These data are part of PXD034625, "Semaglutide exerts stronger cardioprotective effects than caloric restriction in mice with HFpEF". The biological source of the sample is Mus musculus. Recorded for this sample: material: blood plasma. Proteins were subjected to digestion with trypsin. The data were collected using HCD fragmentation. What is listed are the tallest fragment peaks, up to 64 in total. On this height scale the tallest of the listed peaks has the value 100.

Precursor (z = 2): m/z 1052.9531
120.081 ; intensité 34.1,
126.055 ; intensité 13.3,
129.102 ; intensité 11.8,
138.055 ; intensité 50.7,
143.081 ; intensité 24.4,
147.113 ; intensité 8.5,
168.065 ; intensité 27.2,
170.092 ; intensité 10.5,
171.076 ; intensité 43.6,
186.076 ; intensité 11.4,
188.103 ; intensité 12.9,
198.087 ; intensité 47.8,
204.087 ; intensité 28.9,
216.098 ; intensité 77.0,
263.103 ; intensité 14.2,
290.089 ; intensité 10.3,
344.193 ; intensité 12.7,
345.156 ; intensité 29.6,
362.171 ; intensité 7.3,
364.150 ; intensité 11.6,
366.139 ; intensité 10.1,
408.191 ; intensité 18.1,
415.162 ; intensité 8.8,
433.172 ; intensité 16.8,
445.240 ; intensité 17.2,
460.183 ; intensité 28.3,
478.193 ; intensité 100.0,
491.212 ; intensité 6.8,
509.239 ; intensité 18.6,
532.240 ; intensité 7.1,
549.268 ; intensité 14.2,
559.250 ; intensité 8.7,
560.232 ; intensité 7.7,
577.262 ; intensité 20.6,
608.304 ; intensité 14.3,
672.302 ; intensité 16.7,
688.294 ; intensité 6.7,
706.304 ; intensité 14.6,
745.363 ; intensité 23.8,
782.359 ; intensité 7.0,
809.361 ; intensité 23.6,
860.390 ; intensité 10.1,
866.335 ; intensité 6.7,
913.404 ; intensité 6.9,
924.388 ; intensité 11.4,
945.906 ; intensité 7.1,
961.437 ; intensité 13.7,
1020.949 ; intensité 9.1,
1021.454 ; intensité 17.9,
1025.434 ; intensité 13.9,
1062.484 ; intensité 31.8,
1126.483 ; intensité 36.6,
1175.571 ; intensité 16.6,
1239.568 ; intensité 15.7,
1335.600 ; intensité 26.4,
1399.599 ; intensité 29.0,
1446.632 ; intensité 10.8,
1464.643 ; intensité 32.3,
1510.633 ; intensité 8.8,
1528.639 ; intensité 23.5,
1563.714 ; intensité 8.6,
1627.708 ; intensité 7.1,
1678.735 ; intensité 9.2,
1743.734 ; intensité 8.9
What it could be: {"[Carbamidomethyl]-GTFDVEC[Carbamidomethyl]LTTDHYTGGM[Oxidation]K": "leaning, 65%"}
Neutral mass: 2103.892 Da
Fragment annotation: {"120.081": "immonium F", "129.102": "y(1)-H2O", "147.113": "y(1)", "188.103": "a(2)", "198.087": "b(2)-H2O", "216.098": "b(2)", "263.103": "int(FD)", "344.193": "y(4)-CH4SO", "345.156": "b(3)-H2O", "362.171": "int(FDV)", "364.150": "int(TFD)", "408.191": "y(4)", "445.240": "y(5)-CH4SO", "460.183": "b(4)-H2O", "478.193": "b(4)", "491.212": "int(FDVE)", "509.239": "y(5)", "549.268": "a(5)", "559.250": "b(5)-H2O", "577.262": "b(5)", "608.304": "y(6)-CH4SO", "672.302": "y(6)", "688.294": "b(6)-H2O", "706.304": "b(6)", "745.363": "y(7)-CH4SO", "809.361": "y(7)", "860.390": "y(8)-CH4SO", "866.335": "b(7)", "924.388": "y(8)", "961.437": "y(9)-CH4SO", "1020.949": "precursor-CH4SO++", "1021.454": "precursor-CH4SO++ M+1", "1025.434": "y(9)", "1062.484": "y(10)-CH4SO", "1126.483": "y(10)", "1175.571": "y(11)-CH4SO", "1239.568": "y(11)", "1335.600": "y(12)-CH4SO", "1399.599": "y(12)", "1464.643": "y(13)-CH4SO", "1510.633": "y(13)-H2O", "1528.639": "y(13)", "1563.714": "y(14)-CH4SO", "1627.708": "y(14)", "1678.735": "y(15)-CH4SO"}